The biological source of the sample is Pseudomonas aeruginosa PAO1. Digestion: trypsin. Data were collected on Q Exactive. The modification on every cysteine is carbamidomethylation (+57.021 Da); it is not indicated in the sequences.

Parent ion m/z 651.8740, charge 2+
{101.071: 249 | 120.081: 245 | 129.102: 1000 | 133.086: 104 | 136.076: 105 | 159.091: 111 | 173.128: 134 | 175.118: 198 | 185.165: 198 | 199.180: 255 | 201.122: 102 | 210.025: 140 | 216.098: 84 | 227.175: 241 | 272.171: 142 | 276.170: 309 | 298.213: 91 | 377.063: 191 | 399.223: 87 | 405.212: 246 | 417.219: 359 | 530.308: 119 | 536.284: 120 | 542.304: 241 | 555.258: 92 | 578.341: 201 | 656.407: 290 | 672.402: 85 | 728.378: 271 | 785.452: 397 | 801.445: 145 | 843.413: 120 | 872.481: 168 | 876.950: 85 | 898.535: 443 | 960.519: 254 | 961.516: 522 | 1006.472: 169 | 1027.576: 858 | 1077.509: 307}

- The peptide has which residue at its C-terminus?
  Arginine, R.

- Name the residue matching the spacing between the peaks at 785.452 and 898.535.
  The step is 113.083; leucine or isoleucine (L/I) has residue mass 113.084 and matches it.

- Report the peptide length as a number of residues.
  Peptide length = 11 residues.

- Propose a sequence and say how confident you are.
  1) FKELESALLPR (confidence 99%)

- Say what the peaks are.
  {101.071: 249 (?) | 120.081: 245 (immonium F) | 129.102: 1000 (?) | 133.086: 104 (?) | 136.076: 105 (?) | 159.091: 111 (?) | 173.128: 134 (?) | 175.118: 198 (y1) | 185.165: 198 (?) | 199.180: 255 (?) | 201.122: 102 (?) | 210.025: 140 (?) | 216.098: 84 (?) | 227.175: 241 (?) | 272.171: 142 (y2) | 276.170: 309 (b2) | 298.213: 91 (?) | 377.063: 191 (?) | 399.223: 87 (?) | 405.212: 246 (b3) | 417.219: 359 (?) | 530.308: 119 (?) | 536.284: 120 (?) | 542.304: 241 (?) | 555.258: 92 (?) | 578.341: 201 (y10²⁺) | 656.407: 290 (y6) | 672.402: 85 (?) | 728.378: 271 (?) | 785.452: 397 (y7) | 801.445: 145 (?) | 843.413: 120 (?) | 872.481: 168 (?) | 876.950: 85 (?) | 898.535: 443 (y8) | 960.519: 254 (?) | 961.516: 522 (?) | 1006.472: 169 (?) | 1027.576: 858 (y9) | 1077.509: 307 (?)}
Another precursor seems to contribute: LLAYDWPGNVR (2+, m/z 652.34): b2 227.175, b3 298.213, y5 542.304, y6 728.378, y7 843.413, y8 1006.472, y9 1077.509